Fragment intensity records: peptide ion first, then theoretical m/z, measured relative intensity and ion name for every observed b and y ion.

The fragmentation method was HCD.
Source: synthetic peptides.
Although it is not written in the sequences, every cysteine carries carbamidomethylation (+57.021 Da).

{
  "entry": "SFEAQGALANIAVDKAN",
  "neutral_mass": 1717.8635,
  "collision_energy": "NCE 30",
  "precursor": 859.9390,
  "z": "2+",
  "peaks": [[133.061,0.070,"y1"],[204.098,0.028,"y2"],[235.108,1.000,"b2"],[332.193,0.261,"y3"],[364.150,0.871,"b3"],[435.187,0.447,"b4"],[447.220,0.644,"y4"],[546.288,0.286,"y5"],[563.246,0.171,"b5"],[617.325,0.523,"y6"],[620.267,0.076,"b6"],[678.367,0.045,"y14++"],[691.305,0.182,"b7"],[730.409,0.136,"y7"],[804.389,0.122,"b8"],[844.452,0.267,"y8"],[875.426,0.055,"b9"],[915.489,0.440,"y9"],[989.469,0.029,"b10"],[1028.573,0.305,"y10"],[1099.611,0.129,"y11"],[1102.553,0.095,"b11"],[1156.632,0.570,"y12"],[1173.590,0.028,"b12"],[1284.691,0.186,"y13"],[1355.728,0.133,"y14"],[1484.770,0.034,"y15"]]
}

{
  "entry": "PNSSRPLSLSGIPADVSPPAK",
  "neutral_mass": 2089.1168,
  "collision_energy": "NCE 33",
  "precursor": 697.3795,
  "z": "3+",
  "peaks": [[147.113,0.106,"y1"],[212.103,0.102,"b2"],[218.150,0.019,"y2"],[299.135,0.033,"b3"],[315.203,0.103,"y3"],[376.706,0.030,"b7++"],[412.255,1.000,"y4"],[420.222,0.119,"b8++"],[441.240,0.604,"y9++"],[476.764,0.080,"b9++"],[499.287,0.237,"y5"],[520.280,0.082,"b10++"],[526.293,0.022,"y11++"],[542.268,0.059,"b5"],[548.791,0.296,"b11++"],[598.356,0.098,"y6"],[605.333,0.021,"b12++"],[669.867,0.066,"y14++"],[713.383,0.228,"y7"],[752.405,0.042,"b7"],[784.420,0.235,"y8"],[839.437,0.071,"b8"],[881.473,0.929,"y9"],[888.468,0.039,"b18++"],[940.018,0.025,"y19++"],[952.521,0.056,"b9"],[997.039,0.033,"y20++"],[1039.553,0.025,"b10"],[1051.578,0.035,"y11"],[1096.575,0.524,"b11"],[1138.610,0.027,"y12"],[1209.659,0.210,"b12"]]
}

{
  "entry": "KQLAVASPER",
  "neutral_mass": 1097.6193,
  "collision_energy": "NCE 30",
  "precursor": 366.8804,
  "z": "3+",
  "peaks": [[175.119,1.000,"y1"],[244.627,0.029,"y4++"],[257.161,0.074,"b2"],[304.162,0.172,"y2"],[370.245,0.144,"b3"],[401.214,0.847,"y3"],[441.282,0.444,"b4"],[488.246,0.480,"y4"],[540.350,0.324,"b5"],[559.283,0.431,"y5"],[611.388,0.116,"b6"],[658.352,0.033,"y6"]]
}

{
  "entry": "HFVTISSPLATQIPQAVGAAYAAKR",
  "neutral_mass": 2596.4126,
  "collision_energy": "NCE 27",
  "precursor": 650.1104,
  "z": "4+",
  "peaks": [[175.119,0.010,"y1"],[285.135,0.047,"b2"],[299.671,0.009,"b5++"],[384.203,0.025,"b3"],[401.560,0.079,"y12+++"],[404.227,0.011,"y8++"],[435.229,0.133,"b8++"],[445.288,0.008,"y4"],[485.251,0.032,"b4"],[489.280,0.008,"y10++"],[491.771,0.086,"b9++"],[515.623,0.013,"y15+++"],[527.290,0.091,"b10++"],[539.302,0.011,"y16+++"],[553.309,0.012,"y11++"],[577.814,0.066,"b11++"],[598.335,0.073,"b5"],[601.836,1.000,"y12++"],[608.352,0.027,"y5"],[609.348,0.252,"y18+++"],[638.358,0.017,"y19+++"],[641.843,0.027,"b12++"],[658.378,0.280,"y13++"],[667.369,0.057,"y20+++"],[679.389,0.038,"y6"],[685.367,0.044,"b6"],[698.385,0.035,"b13++"],[722.407,0.154,"y14++"],[772.399,0.173,"b7"],[772.931,0.264,"y15++"],[807.447,0.110,"y8"],[808.441,0.312,"b24+++"],[808.449,0.312,"y16++"],[864.991,0.082,"y17++"],[906.516,0.036,"y9"],[913.518,0.094,"y18++"],[977.553,0.043,"y10"],[982.536,0.092,"b9"],[1053.573,0.058,"b10"],[1154.620,0.009,"b11"],[1202.664,0.130,"y12"],[1282.679,0.022,"b12"],[1315.748,0.007,"y13"]]
}

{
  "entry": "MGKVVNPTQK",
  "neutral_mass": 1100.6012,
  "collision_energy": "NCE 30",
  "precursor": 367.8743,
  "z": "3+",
  "peaks": [[147.113,1.000,"y1"],[237.140,0.438,"y4++"],[275.171,0.157,"y2"],[317.164,0.087,"b3"],[376.219,0.471,"y3"],[473.272,0.990,"y4"],[485.788,0.242,"y9++"],[515.301,0.206,"b5"],[587.315,0.171,"y5"],[686.383,0.348,"y6"],[785.452,0.286,"y7"]]
}